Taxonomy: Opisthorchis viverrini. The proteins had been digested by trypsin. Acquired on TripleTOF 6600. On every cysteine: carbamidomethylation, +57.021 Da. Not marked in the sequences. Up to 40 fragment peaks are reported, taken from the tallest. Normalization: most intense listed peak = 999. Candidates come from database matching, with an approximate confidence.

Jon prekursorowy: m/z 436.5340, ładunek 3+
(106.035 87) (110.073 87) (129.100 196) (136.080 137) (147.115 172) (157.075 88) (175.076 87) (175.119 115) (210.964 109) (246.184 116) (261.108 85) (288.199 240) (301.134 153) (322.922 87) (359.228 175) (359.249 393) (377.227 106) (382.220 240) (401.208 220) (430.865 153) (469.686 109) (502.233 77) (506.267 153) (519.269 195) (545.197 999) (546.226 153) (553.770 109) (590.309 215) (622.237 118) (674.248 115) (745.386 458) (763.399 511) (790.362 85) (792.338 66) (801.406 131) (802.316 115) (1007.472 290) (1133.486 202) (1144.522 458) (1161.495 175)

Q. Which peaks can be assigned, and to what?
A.
147.115: y1
246.184: y2
377.227: y3
506.267: y4
763.399: y6
1007.472: y8
1144.522: y9
301.134: b2
545.197: b4
674.248: b5
1161.495: b9
745.386: y6-18
430.865: p-17^3
110.073: H immonium

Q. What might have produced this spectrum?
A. YHEDEKEMVK (99%)

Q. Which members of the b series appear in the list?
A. b2, b4, b5 and b9.

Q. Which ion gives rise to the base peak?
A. The m/z 545.197 peak is b4, meaning the first 4 residues (YHED), charge 1+.